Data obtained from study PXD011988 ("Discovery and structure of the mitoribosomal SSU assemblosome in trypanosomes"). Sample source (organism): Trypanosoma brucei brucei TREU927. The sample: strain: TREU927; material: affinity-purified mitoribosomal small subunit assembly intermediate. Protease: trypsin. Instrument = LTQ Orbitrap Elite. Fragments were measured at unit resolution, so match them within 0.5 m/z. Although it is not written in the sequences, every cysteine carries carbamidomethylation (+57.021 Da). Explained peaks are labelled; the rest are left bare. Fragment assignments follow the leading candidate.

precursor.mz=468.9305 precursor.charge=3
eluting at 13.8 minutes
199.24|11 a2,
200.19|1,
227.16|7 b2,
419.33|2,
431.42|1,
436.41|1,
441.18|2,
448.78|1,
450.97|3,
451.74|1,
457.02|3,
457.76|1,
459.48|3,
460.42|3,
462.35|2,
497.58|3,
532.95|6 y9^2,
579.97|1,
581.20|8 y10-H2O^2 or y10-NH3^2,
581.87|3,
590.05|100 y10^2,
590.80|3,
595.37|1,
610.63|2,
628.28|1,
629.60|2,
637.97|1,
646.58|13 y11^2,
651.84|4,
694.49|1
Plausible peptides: {"LINALNHHIMTK": "99%"}
PTMs: none
Chemical formula: C62H105N19O16S
Explained intensity: 75%
Bonds covered: 3 of 11
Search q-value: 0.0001
From protein: RNA-editing complex protein MP42 (Tb08.12O16.180, D6XMN0)
Residues the ladder does not order: A4-K12